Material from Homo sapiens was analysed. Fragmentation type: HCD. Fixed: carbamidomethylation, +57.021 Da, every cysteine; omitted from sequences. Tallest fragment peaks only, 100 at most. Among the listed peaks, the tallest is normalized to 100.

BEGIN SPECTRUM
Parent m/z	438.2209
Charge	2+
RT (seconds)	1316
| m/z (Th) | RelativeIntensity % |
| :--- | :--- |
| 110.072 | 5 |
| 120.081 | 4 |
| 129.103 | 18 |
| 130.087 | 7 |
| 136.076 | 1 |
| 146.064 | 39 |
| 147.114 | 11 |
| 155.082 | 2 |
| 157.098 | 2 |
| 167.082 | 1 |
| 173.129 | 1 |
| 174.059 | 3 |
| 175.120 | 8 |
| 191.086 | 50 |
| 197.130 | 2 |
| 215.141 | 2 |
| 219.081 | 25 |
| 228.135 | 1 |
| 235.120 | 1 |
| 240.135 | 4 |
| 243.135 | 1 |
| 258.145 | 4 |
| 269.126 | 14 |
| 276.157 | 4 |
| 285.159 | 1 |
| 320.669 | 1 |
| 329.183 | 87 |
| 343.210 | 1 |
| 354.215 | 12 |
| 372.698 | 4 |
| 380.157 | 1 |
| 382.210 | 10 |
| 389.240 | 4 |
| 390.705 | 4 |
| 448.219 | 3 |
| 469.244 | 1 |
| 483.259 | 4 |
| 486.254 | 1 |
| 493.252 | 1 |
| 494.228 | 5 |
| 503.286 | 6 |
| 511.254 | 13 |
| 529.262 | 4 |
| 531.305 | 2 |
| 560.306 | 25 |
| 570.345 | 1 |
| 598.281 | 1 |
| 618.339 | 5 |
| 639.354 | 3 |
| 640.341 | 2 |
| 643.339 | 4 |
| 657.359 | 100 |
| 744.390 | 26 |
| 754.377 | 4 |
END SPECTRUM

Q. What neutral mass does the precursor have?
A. Multiplying (m/z − 1.00728) by 2 gives a neutral mass of 874.427 Da.

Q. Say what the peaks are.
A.
y1-H2O: 129.10
y1-NH3: 130.09
y1: 147.11
internal PG: 155.08
a2: 191.09
internal LE-CO: 215.14
b2: 219.08
internal NL: 228.14
internal LE: 243.14
y2-H2O: 258.15
internal PGN: 269.13
y2: 276.16
internal GNL: 285.16
y6-NH3(2+): 320.67
y6(2+): 329.18
y7(2+): 372.70
internal PGNL: 382.21
y3: 389.24
y4-NH3: 486.25
y4: 503.29
internal PGNLE: 511.25
y5: 560.31
y6-H2O: 639.35
y6: 657.36
y7: 744.39

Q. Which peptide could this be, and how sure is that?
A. MSPGNLEK
Est. probability: 0.99

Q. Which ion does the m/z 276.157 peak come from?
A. Peak m/z 276.157 -> y2: the last 2 residues (EK), charge 1+.